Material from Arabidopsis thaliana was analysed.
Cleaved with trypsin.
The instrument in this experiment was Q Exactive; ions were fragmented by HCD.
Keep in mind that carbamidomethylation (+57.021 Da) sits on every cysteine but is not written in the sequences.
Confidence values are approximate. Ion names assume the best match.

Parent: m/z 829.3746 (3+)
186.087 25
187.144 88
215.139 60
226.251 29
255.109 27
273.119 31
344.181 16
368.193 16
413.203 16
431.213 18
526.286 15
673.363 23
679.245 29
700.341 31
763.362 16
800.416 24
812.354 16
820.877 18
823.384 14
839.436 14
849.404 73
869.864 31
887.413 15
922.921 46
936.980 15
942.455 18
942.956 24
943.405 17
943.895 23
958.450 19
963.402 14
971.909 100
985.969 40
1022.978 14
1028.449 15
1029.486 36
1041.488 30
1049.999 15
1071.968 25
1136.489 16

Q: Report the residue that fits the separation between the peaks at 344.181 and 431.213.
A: The step is 87.032; serine (S) has residue mass 87.032 and matches it.

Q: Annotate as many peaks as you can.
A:
m/z 887.413: y7
m/z 958.450: y8 +A
m/z 1029.486: y9 +A
m/z 700.341: y13^2
m/z 812.354: y15^2 +GS(+79.97)
m/z 869.864: y16^2 +D
m/z 943.405: y17^2 +F
m/z 971.909: y18^2 +G
m/z 1028.449: y19^2 +L
m/z 1071.968: y20^2 +S
m/z 1136.489: y21^2 +E
m/z 215.139: b2 +TL
m/z 344.181: b3 +E
m/z 431.213: b4 +S
m/z 763.362: y15-H3PO4^2
m/z 820.877: y16-H3PO4^2
m/z 922.921: y18-H3PO4^2
m/z 963.402: y18-NH3^2
m/z 1022.978: y20-H3PO4^2
m/z 413.203: b4-H2O
m/z 526.286: b5-H2O
m/z 187.144: a2

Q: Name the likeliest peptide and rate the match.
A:
1. TLESLGFDGS(+79.97)PSSVAATQQHSMR [very likely, 95%]

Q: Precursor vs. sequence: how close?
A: Taking 829.3721 as the calculated m/z, the error equals +3.0 ppm.